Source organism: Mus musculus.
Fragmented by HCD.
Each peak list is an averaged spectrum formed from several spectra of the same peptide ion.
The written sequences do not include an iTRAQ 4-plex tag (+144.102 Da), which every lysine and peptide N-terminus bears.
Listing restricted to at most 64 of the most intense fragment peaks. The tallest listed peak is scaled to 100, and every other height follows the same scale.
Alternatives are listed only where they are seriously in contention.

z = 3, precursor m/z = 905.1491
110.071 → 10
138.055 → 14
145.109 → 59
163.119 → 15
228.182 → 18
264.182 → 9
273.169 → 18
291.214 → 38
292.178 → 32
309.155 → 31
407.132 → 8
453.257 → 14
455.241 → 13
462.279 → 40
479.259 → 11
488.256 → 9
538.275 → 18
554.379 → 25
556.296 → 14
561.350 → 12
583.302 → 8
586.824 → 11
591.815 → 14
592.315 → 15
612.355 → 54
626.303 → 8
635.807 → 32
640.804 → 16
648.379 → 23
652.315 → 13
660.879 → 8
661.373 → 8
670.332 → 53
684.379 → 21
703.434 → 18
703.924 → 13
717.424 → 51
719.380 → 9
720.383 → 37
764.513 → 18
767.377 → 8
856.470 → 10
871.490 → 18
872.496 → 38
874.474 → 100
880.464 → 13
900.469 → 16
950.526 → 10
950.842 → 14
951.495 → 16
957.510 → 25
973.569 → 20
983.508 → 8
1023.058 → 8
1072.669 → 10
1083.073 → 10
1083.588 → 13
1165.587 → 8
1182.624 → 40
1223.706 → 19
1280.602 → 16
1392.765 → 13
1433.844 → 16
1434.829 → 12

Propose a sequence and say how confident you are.
FYTNPIAKPIPQT[+79.9663]PESVGNK [99%]

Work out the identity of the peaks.
intact tag (145.109) | a(1) (264.182) | y(1) (291.214) | b(1) (292.178) | internal-PQT[+79.9663] (407.132) | b(2) (455.241) | y(3) (462.279) | y(8)-H3PO4 2+ (479.259) | b(3)-H2O (538.275) | internal-PIAK (554.379) | y(4) (561.350) | y(10)-H3PO4 2+ (591.815) | y(10)-H3PO4 2+ isotope (592.315) | b(8) 2+ (612.355) | y(10) 2+ (640.804) | y(5) (648.379) | b(4)-H2O (652.315) | b(9) 2+ (660.879) | b(9) 2+ isotope (661.373) | b(4) (670.332) | b(10) 2+ (717.424) | internal-PIAKPI (764.513) | b(5) (767.377) | y(7)-H2O (856.470) | b(13)-H3PO4 2+ (871.490) | prec-H3PO4 3+ (872.496) | y(7) (874.474) | b(6) (880.464) | y(8)-H3PO4 (957.510) | y(16)-H3PO4 2+ (973.569) | y(10)-H3PO4 (1182.624) | b(8) (1223.706) | y(10) (1280.602) | y(12)-H3PO4 (1392.765) | b(10) (1433.844) | b(10) isotope (1434.829)

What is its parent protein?
Nuclear pore complex protein Nup98-Nup96 (Nup98, Q6PFD9), residues 658 to 677.

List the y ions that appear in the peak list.
y1, y3, y4, y5, y7 and y10.

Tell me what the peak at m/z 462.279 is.
Peak at m/z 462.279, assigned y(3): the last 3 residues (GNK), charge 1+.